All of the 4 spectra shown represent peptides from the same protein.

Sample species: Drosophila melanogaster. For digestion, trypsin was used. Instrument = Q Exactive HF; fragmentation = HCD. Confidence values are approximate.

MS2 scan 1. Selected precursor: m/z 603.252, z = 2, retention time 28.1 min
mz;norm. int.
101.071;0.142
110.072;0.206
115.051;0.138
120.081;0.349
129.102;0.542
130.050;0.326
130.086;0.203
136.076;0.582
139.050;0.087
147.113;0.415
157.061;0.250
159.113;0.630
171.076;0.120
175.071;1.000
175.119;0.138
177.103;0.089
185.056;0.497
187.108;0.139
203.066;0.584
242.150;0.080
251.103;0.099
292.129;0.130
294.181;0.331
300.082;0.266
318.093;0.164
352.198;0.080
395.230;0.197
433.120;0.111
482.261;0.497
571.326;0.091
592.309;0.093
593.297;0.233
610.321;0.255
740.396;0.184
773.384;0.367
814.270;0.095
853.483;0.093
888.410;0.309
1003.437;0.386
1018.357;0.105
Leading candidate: DSDDYQSTFK (confidence 0.99)
Peak identities:
147.11: y1+
294.18: y2+
395.23: y3+
482.26: y4+
610.32: y5+
773.38: y6+
888.41: y7+
1003.44: y8+
203.07: b2+
318.09: b3+
433.12: b4+
129.10: y1-H2O+
130.09: y1-NH3+
592.31: y5-H2O+
593.30: y5-NH3+
185.06: b2-H2O+
300.08: b3-H2O+
175.07: a2+
292.13: internal YQ
101.07: imm Q
120.08: imm F
136.08: imm Y

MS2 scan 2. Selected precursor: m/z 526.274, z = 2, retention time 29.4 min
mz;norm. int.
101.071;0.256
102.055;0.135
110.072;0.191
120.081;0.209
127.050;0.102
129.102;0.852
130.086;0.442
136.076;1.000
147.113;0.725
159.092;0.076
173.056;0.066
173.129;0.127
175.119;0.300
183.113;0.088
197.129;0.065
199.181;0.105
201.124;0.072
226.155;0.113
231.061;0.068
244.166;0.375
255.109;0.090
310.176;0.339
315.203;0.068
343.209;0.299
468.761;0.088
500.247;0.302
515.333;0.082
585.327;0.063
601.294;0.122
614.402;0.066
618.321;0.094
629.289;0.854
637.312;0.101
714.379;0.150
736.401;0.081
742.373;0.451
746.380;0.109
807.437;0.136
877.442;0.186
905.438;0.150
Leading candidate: DRLDEIYK (confidence 0.99)
Peak identities:
147.11: y1+
310.18: y2+
468.76: y7++
500.25: b4+
629.29: b5+
742.37: b6+
905.44: b7+
129.10: y1-H2O+
130.09: y1-NH3+
255.11: b2-NH3+
601.29: a5+
714.38: a6+
877.44: a7+
102.06: imm E
136.08: imm Y

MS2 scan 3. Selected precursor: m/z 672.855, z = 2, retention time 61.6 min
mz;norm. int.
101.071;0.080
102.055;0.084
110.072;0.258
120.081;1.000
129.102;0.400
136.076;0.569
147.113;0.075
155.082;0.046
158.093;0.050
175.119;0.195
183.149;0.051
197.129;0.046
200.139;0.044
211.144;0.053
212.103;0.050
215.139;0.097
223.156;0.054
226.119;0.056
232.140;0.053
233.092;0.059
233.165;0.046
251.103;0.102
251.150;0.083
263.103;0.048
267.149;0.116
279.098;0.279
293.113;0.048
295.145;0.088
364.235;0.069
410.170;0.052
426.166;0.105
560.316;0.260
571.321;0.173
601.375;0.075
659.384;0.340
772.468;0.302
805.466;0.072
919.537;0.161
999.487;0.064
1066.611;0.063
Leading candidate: YDFFLVSQAVR (confidence 0.99)
Peak identities:
175.12: y1+
560.32: y5+
659.38: y6+
772.47: y7+
919.54: y8+
1066.61: y9+
279.10: b2+
426.17: b3+
158.09: y1-NH3+
251.10: a2+
263.10: internal DF
267.15: internal FF-CO
295.15: internal FF
410.17: internal DFF
101.07: imm Q
120.08: imm F
136.08: imm Y

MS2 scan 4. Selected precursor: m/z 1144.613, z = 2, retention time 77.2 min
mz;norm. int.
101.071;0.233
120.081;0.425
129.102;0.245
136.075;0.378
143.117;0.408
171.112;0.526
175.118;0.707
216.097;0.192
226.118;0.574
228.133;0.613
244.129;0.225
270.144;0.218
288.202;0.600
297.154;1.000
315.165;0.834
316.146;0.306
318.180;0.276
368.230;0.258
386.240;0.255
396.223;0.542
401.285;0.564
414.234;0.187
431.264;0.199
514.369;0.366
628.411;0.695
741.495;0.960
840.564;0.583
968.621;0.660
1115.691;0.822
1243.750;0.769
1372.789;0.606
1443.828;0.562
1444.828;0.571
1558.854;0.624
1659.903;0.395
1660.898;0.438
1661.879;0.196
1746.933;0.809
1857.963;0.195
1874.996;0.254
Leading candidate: AVGSVQSTDAEQFQVLNLILR (confidence 0.99)
Peak identities:
175.12: y1+
288.20: y2+
401.29: y3+
514.37: y4+
628.41: y5+
741.50: y6+
840.56: y7+
968.62: y8+
1115.69: y9+
1243.75: y10+
1372.79: y11+
1443.83: y12+
1558.85: y13+
1659.90: y14+
1746.93: y15+
1875.00: y16+
171.11: b2+
228.13: b3+
315.17: b4+
414.23: b5+
1857.96: y16-NH3+
297.15: b4-H2O+
396.22: b5-H2O+
143.12: a2+
386.24: a5+
216.10: internal QS
226.12: internal VGS-H2O
244.13: internal VGS
101.07: imm Q
120.08: imm F
1444.83: y12+ isotope
1660.90: y14+ isotope

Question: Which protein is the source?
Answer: Protein aubergine (aub, O76922).

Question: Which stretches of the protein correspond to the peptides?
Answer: AVGSVQSTDAEQFQVLNLILR (200-220), DSDDYQSTFK (292-301), DRLDEIYK (727-734), YDFFLVSQAVR (780-790).

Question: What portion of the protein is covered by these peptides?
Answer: covered=50; length=866 residues; coverage=6%